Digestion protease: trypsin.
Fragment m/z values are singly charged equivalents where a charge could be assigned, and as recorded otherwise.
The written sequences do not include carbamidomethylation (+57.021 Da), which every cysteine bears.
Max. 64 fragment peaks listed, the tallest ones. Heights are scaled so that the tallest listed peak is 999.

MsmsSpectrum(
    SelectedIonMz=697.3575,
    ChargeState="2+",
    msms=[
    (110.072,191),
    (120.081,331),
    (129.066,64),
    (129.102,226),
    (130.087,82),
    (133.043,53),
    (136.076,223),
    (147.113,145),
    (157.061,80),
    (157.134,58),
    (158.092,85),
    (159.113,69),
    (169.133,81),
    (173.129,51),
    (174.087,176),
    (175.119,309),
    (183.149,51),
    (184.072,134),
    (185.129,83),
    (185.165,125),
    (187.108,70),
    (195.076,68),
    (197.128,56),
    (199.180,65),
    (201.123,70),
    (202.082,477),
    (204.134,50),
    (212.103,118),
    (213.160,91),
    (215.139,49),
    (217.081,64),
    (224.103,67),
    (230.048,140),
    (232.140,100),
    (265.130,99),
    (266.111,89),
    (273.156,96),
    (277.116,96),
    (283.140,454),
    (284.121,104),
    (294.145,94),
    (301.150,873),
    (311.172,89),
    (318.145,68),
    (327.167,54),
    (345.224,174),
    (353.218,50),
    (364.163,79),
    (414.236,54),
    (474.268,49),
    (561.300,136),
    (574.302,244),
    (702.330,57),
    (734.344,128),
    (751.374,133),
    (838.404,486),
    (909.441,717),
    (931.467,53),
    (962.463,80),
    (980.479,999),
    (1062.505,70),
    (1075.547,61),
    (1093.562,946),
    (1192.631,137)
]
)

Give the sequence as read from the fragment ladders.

The neutral mass is 1392.700 Da for the 2+ precursor at m/z 697.3575.

Stepping through the y ions from the C-terminus, beginning from water plus a proton (19.018):
y1 175.119: +156.101 = R
y2 232.140: +57.021 = G
y3 345.224: +113.084 = L/I
y4 474.268: +129.044 = E
y5 561.300: +87.032 = S
y6 751.374: +190.074 = W(+3.99)
y7 838.404: +87.030 = S
y8 909.441: +71.037 = A
y9 980.479: +71.038 = A
y10 1093.562: +113.083 = L/I
y11 1192.631: +99.069 = V
Last y -> MH+ (whole peptide): 201.08 = a gap that could be N + S

b fragments, read from the N-terminus, starting with one proton (1.007):
b2 202.082: +201.075 = a gap that could be N + S
b3 301.150: +99.068 = V
b4 414.236: +113.086 = L/I

Together the steps give [gap 201.075]VLAASW[Trp->Kynurenin]SELGR, with each open stretch written as its mass. L = Leu or Ile.

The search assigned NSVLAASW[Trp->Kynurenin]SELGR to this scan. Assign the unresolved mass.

201.075 Da is NS, whose residues add up to 201.075.
The whole peptide comes to 1392.700 Da, against 1392.700 measured.

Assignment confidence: 0.90
Fragment annotation: 980.48 [y9]; 1093.56 [y10]; 301.15 [b3]; 909.44 [y8]; 838.40 [y7]; 202.08 [b2]; 283.14 [b3-H2O]; 175.12 [y1]; 174.09 [a2]; 345.22 [y3]; 1192.63 [y11]; 561.30 [y5]; 184.07 [b2-H2O]; 751.37 [y6]; 734.34 [y6-NH3]; 185.17 [internal-VL-CO]; 284.12 [b3-NH3]; 232.14 [y2]; 273.16 [a3]; 213.16 [internal-VL]; 158.09 [y1-NH3]; 185.13 [internal-LA]; 962.46 [y9-H2O]; 187.11 [internal-SV]; 159.11 [internal-SV-CO]; 217.08 [internal-SE]; 1075.55 [y10-H2O]; 157.13 [internal-LA-CO]; 414.24 [b4]; 474.27 [y4]